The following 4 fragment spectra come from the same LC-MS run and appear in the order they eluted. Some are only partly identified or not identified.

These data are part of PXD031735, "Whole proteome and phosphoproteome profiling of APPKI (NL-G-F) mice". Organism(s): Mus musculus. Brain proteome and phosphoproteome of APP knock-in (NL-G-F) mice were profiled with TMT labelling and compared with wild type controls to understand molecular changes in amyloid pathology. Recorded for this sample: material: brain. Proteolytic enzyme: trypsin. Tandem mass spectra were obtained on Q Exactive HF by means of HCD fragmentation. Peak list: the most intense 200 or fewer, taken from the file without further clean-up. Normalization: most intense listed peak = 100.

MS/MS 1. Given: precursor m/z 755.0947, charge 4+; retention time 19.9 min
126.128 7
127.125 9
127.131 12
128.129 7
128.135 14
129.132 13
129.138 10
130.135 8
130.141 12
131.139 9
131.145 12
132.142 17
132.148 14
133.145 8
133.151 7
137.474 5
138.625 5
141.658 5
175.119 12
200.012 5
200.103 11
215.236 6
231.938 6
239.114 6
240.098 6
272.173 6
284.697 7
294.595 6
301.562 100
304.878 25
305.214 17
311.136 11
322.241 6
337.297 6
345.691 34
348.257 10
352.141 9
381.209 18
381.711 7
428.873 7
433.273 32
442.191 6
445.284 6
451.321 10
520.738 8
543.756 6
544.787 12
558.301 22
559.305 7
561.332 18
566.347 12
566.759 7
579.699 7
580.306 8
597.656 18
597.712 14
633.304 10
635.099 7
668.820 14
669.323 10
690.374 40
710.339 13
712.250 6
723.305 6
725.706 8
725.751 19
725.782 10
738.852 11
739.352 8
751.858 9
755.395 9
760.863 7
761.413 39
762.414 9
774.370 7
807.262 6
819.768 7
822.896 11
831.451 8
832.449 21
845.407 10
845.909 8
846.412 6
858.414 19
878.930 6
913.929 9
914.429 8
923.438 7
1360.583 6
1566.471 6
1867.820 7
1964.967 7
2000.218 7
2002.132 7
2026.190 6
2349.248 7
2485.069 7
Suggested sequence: (tmtpro)-QQEAAQQAAATT(ph)AS(ph)EHSREPSAAGR (uncertain); (tmtpro)-QQEAAQQAAAT(ph)TAS(ph)EHSREPSAAGR (outside chance); (tmtpro)-QQEAAQQAAATT(ph)ASEHS(ph)REPSAAGR (outside chance); (tmtpro)-QQEAAQQAAAT(ph)TASEHS(ph)REPSAAGR (outside chance)
The doubt is over which residue is modified.
Source protein: Sodium channel protein type 1 subunit alpha (Scn1a, A2APX8) | Taxon: Mus musculus | Observed mass: 3016.350 Da
Peak annotations for the leading candidate: 126.128 reporter, 127.125 reporter, 127.131 reporter, 128.129 reporter, 128.135 reporter, 129.132 reporter, 129.138 reporter, 130.135 reporter, 130.141 reporter, 131.139 reporter, 131.145 reporter, 132.142 reporter, 132.148 reporter, 133.145 reporter, 133.151 reporter, 175.119 y(1), 200.103 internal AAG, 305.214 cleaved tag, 433.273 b(1), 558.301 y(6), 559.305 y(6) isotope, 561.332 b(2), 633.304 y(12)-H3PO4++, 668.820 y(13)-H3PO4++, 669.323 y(13)-H3PO4++ isotope, 690.374 b(3), 761.413 b(4), 762.414 b(4) isotope, 832.449 b(5)

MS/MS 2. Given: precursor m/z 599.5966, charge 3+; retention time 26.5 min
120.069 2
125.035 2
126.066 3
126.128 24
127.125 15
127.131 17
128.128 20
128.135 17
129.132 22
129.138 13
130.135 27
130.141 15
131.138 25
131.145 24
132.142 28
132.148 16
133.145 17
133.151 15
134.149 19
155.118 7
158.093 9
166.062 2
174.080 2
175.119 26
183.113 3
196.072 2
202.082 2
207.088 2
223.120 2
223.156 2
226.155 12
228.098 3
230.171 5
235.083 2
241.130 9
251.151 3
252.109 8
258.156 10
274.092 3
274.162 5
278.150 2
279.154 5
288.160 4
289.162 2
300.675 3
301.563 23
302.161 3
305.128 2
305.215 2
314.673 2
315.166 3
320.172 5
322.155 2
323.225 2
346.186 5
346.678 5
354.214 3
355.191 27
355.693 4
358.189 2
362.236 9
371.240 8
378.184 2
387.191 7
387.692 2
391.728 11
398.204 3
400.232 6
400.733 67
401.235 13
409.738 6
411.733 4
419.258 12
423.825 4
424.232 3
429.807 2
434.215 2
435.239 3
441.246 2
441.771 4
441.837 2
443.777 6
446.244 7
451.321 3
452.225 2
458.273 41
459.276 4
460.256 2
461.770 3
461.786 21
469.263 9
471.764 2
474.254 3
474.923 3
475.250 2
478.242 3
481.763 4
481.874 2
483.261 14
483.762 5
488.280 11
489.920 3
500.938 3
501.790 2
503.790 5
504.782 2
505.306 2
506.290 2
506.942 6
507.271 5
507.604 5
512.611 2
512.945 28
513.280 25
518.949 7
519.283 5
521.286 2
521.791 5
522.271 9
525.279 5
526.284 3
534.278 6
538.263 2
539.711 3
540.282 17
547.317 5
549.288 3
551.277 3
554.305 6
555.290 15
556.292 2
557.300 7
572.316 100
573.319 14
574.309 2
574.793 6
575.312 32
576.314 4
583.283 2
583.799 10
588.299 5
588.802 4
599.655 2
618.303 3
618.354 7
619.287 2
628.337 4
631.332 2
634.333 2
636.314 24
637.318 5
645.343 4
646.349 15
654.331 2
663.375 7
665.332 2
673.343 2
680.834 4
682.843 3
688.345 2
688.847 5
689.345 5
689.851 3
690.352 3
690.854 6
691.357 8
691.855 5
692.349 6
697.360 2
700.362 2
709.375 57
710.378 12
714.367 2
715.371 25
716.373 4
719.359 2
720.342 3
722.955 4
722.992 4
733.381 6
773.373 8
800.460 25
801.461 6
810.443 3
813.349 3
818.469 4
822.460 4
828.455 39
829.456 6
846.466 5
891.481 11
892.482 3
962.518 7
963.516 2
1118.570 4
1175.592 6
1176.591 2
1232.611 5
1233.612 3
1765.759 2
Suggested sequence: (tmtpro)-GGS(ph)SAS(ph)LHNSLM(ox)R (favoured); (tmtpro)-GGSS(ph)AS(ph)LHNSLM(ox)R (outside chance)
The doubt is over which residue is modified.
Source protein: Sodium/potassium/calcium exchanger 2 (Slc24a2, Q8BUN9) | Taxon: Mus musculus | Observed mass: 1795.768 Da
Peak annotations for the leading candidate: 126.128 reporter, 127.125 reporter, 127.131 reporter, 128.128 reporter, 128.135 reporter, 129.132 reporter, 129.138 reporter, 130.135 reporter, 130.141 reporter, 131.138 reporter, 131.145 reporter, 132.142 reporter, 132.148 reporter, 133.145 reporter, 133.151 reporter, 134.149 reporter, 158.093 y(1)-NH3, 175.119 y(1), 258.156 y(2)-CH4SO, 305.128 y(2)-NH3, 305.215 cleaved tag, 322.155 y(2), 355.191 y(6)-CH4SO++, 355.693 y(6)-CH4SO++ isotope, 362.236 b(1), 371.240 y(3)-CH4SO, 378.184 y(6)-H2O++, 387.191 y(6)++, 387.692 y(6)++ isotope, 419.258 b(2), 435.239 y(3), 458.273 y(4)-CH4SO, 459.276 y(4)-CH4SO isotope, 478.242 y(8)-H3PO4++, 488.280 b(3)-H3PO4, 522.271 y(4), 572.316 y(5)-CH4SO, 573.319 y(5)-CH4SO isotope, 575.312 b(4)-H3PO4, 576.314 b(4)-H3PO4 isotope, 618.303 y(5)-H2O, 619.287 y(5)-NH3, 636.314 y(5), 637.318 y(5) isotope, 646.349 b(5)-H3PO4, 709.375 y(6)-CH4SO, 710.378 y(6)-CH4SO isotope, 773.373 y(6), 813.349 b(6)-H3PO4, 822.460 y(7)-CH4SO

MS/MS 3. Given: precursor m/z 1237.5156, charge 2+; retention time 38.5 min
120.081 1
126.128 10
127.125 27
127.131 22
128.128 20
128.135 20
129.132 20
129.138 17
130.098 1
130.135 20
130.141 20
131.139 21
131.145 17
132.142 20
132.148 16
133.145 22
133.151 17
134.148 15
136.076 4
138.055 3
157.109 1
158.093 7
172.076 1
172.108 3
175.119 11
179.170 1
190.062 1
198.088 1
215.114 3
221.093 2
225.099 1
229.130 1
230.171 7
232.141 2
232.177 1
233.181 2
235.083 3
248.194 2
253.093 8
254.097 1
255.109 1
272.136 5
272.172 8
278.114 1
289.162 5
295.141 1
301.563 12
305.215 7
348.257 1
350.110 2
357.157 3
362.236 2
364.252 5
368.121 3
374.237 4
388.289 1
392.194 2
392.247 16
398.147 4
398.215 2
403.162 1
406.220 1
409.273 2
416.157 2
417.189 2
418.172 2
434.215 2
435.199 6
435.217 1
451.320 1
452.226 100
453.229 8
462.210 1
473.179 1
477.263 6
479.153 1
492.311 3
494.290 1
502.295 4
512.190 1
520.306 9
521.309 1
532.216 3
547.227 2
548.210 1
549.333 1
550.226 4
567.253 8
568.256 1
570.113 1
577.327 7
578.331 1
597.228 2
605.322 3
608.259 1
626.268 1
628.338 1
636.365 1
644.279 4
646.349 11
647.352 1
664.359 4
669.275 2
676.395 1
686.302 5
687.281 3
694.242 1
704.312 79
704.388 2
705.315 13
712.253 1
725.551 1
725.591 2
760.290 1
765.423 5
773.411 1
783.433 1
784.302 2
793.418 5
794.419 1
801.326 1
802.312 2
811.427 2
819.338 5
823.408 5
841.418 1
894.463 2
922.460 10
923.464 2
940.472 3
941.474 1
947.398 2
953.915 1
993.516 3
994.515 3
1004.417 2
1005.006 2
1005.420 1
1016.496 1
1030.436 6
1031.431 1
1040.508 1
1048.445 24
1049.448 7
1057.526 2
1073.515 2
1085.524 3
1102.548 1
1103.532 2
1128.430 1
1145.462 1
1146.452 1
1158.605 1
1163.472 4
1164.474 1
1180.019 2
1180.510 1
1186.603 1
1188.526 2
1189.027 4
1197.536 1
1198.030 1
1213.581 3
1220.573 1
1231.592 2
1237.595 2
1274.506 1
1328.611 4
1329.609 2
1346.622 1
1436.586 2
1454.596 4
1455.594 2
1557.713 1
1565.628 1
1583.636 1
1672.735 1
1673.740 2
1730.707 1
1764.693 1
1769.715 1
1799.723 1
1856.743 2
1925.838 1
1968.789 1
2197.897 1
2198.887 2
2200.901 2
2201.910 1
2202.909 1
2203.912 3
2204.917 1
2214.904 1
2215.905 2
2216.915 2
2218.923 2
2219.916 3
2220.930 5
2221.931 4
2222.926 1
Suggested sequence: (tmtpro)-SQGS(ph)FEYQDTQDHDYGGR (uncertain); (tmtpro)-SQGSFEYQDT(ph)QDHDYGGR (uncertain)
The doubt is over which residue is modified.
Source protein: Protein bassoon (Bsn, O88737) | Taxon: Mus musculus | Observed mass: 2473.017 Da
Peak annotations for the leading candidate: 120.081 immonium F, 126.128 reporter, 127.125 reporter, 127.131 reporter, 128.128 reporter, 128.135 reporter, 129.132 reporter, 129.138 reporter, 130.135 reporter, 130.141 reporter, 131.139 reporter, 131.145 reporter, 132.142 reporter, 132.148 reporter, 133.145 reporter, 133.151 reporter, 134.148 reporter, 136.076 immonium Y, 157.109 y(1)-H2O, 158.093 y(1)-NH3, 175.119 y(1), 215.114 y(2)-NH3, 221.093 internal YG, 225.099 internal DH-CO, 232.141 y(2), 253.093 internal DH, 254.097 internal DH isotope, 272.136 y(3)-NH3, 278.114 internal YGG, 289.162 y(3), 305.215 cleaved tag, 364.252 a(1), 368.121 internal DHD, 392.247 b(1), 416.157 internal HDY, 434.215 y(4)-H2O, 435.199 y(4)-NH3, 435.217 y(4)-H2O isotope, 452.226 y(4), 453.229 y(4) isotope, 473.179 internal HDYG, 492.311 a(2), 502.295 b(2)-H2O, 520.306 b(2), 521.309 b(2) isotope, 549.333 a(3), 550.226 y(5)-NH3, 567.253 y(5), 568.256 y(5) isotope, 577.327 b(3), 578.331 b(3) isotope, 646.349 b(4)-H3PO4, 647.352 b(4)-H3PO4 isotope, 686.302 y(6)-H2O, 687.281 y(6)-NH3, 704.312 y(6), 705.315 y(6) isotope, 793.418 b(5)-H3PO4, 794.419 b(5)-H3PO4 isotope, 801.326 y(7)-H2O, 802.312 y(7)-NH3, 819.338 y(7), 922.460 b(6)-H3PO4, 923.464 b(6)-H3PO4 isotope, 947.398 y(8), 1030.436 y(9)-H2O, 1031.431 y(9)-H2O isotope, 1048.445 y(9), 1049.448 y(9) isotope, 1085.524 b(7)-H3PO4, 1145.462 y(10)-H2O, 1146.452 y(10)-NH3, 1163.472 y(10), 1164.474 y(10) isotope, 1188.526 precursor-H3PO4++, 1189.027 precursor-H3PO4++ isotope, 1213.581 b(8)-H3PO4, 1274.506 y(11)-NH3, 1328.611 b(9)-H3PO4, 1329.609 b(9)-H3PO4 isotope, 1436.586 y(12)-H2O, 1454.596 y(12), 1455.594 y(12) isotope, 1557.713 b(11)-H3PO4, 1565.628 y(13)-H2O, 1583.636 y(13), 1672.735 b(12)-H3PO4, 1673.740 b(12)-H3PO4 isotope, 1730.707 y(14), 1799.723 y(15)-H3PO4, 1856.743 y(16)-H3PO4

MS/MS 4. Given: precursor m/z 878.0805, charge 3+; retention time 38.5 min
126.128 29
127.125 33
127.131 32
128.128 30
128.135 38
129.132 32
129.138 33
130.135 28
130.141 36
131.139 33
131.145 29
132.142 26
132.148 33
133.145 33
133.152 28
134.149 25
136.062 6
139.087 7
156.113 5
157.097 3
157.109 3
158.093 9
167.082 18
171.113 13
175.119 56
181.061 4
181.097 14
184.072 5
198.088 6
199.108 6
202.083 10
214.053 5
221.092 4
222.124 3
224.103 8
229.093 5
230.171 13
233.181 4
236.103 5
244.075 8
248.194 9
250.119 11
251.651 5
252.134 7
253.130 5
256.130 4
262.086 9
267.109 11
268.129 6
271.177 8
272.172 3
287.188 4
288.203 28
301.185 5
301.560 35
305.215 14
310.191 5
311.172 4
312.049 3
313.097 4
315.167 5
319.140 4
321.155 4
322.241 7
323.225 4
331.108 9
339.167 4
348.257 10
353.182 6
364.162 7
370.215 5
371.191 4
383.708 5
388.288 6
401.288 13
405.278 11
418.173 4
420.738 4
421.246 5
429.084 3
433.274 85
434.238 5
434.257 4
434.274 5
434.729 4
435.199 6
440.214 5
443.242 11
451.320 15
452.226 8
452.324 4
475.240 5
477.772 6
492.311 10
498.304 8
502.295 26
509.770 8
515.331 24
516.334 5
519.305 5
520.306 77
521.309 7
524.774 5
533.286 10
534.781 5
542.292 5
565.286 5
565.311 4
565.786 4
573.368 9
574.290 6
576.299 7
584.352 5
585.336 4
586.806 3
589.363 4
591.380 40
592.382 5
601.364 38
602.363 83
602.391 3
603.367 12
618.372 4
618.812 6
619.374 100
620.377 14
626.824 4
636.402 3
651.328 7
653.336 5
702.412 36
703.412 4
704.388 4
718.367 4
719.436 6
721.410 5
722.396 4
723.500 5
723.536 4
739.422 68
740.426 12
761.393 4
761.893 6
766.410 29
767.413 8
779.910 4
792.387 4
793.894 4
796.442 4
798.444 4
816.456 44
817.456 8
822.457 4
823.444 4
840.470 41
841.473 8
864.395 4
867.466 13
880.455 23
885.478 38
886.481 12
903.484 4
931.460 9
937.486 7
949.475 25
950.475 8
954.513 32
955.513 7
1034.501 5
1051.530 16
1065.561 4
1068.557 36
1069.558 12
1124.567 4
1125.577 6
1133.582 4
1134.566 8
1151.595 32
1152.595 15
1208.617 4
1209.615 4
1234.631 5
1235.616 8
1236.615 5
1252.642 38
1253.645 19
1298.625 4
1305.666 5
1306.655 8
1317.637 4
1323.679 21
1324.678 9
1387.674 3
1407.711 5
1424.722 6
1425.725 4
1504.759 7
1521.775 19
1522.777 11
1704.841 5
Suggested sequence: (tmtpro)-QSVM(ox)NS(ph)PTATM(ox)NNTHSNILR (secure)
Molecular formula: C97[13C]7H176N31[15N]2O40PS2 | Source protein: Glutamate receptor ionotropic, NMDA 2B (Grin2b, Q01097) | Taxon: Mus musculus | Observed mass: 2631.220 Da
Peak annotations: 126.128 reporter, 127.125 reporter, 127.131 reporter, 128.128 reporter, 128.135 reporter, 129.132 reporter, 129.138 reporter, 130.135 reporter, 130.141 reporter, 131.139 reporter, 131.145 reporter, 132.142 reporter, 132.148 reporter, 133.145 reporter, 133.152 reporter, 134.149 reporter, 157.109 y(1)-H2O, 158.093 y(1)-NH3, 171.113 internal PT-CO, 175.119 y(1), 181.097 internal PT-H2O, 184.072 internal SN-H2O, 199.108 internal PT, 202.083 internal SN, 229.093 internal NN, 262.086 internal M(ox)N, 271.177 y(2)-NH3, 288.203 y(2), 305.215 cleaved tag, 315.167 internal SNI, 370.215 y(6)++, 371.191 internal PTAT, 401.288 y(3), 405.278 a(1), 420.738 y(7)++, 429.084 internal M(ox)NS(ph), 433.274 b(1), 434.274 b(1) isotope, 452.226 internal HSNI, 492.311 a(2), 498.304 y(4)-NH3, 502.295 b(2)-H2O, 515.331 y(4), 516.334 y(4) isotope, 520.306 b(2), 521.309 b(2) isotope, 534.781 y(9)++, 584.352 y(5)-H2O, 585.336 y(5)-NH3, 591.380 a(3), 592.382 a(3) isotope, 601.364 b(3)-H2O, 602.363 y(5), 603.367 y(5) isotope, 619.374 b(3), 620.377 b(3) isotope, 702.412 b(4)-CH4SO, 703.412 b(4)-CH4SO isotope, 721.410 y(6)-H2O, 722.396 y(6)-NH3, 739.422 y(6), 740.426 y(6) isotope, 766.410 b(4), 767.413 b(4) isotope, 816.456 b(5)-CH4SO, 817.456 b(5)-CH4SO isotope, 822.457 y(7)-H2O, 823.444 y(7)-NH3, 840.470 y(7), 841.473 y(7) isotope, 880.455 b(5), 937.486 y(8)-NH3, 949.475 b(6)-H3PO4, 950.475 b(6)-H3PO4 isotope, 954.513 y(8), 955.513 y(8) isotope, 1051.530 y(9)-NH3, 1068.557 y(9), 1069.558 y(9) isotope, 1151.595 y(10)-CH4SO, 1152.595 y(10)-CH4SO isotope, 1252.642 y(11)-CH4SO, 1253.645 y(11)-CH4SO isotope, 1298.625 y(11)-H2O, 1323.679 y(12)-CH4SO, 1324.678 y(12)-CH4SO isotope, 1387.674 y(12), 1424.722 y(13)-CH4SO, 1425.725 y(13)-CH4SO isotope, 1521.775 y(14)-CH4SO, 1522.777 y(14)-CH4SO isotope